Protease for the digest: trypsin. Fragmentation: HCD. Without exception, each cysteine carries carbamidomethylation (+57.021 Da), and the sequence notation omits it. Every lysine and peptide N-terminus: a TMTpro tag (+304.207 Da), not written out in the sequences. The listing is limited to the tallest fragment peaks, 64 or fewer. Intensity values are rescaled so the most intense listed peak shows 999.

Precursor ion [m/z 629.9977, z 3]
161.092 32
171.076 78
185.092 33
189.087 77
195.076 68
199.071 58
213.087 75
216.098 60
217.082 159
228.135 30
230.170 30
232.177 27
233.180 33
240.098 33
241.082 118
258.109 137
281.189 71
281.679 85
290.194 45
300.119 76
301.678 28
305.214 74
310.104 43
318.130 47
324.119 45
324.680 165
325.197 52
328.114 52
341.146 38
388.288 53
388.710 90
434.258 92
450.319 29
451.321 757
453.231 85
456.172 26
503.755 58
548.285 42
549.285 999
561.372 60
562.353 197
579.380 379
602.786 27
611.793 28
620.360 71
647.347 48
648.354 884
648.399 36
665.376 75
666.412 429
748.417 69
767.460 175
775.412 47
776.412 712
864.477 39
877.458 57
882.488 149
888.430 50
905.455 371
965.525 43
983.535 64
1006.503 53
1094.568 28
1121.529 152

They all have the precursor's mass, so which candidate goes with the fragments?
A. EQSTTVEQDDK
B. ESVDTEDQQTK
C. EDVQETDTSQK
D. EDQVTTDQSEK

Answer: C

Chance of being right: 99%
Marked peaks: 451.321 = y1, 579.380 = y2, 290.194 = y2 2+, 666.412 = y3, 767.460 = y4, 882.488 = y5, 983.535 = y6, 434.258 = b1, 549.285 = b2, 648.354 = b3, 776.412 = b4, 905.455 = b5, 1006.503 = b6, 1121.529 = b7, 561.372 = y2-H2O, 562.353 = y2-NH3, 281.679 = y2-NH3 2+, 648.399 = y3-H2O, 325.197 = y3-NH3 2+, 864.477 = y5-H2O, 965.525 = y6-H2O, 1094.568 = y7-H2O, 548.285 = y7-NH3 2+, 888.430 = b5-NH3, 620.360 = a3, 748.417 = a4, 877.458 = a5, 161.092 = int TS-CO, 171.076 = int TS-H2O, 189.087 = int TS, 199.071 = int TD-H2O, 216.098 = int SQ, 217.082 = int TD, 228.135 = int VQ, 240.098 = int QE-H2O, 258.109 = int QE, 300.119 = int TDT-H2O, 318.130 = int TDT, 305.214 = whole tag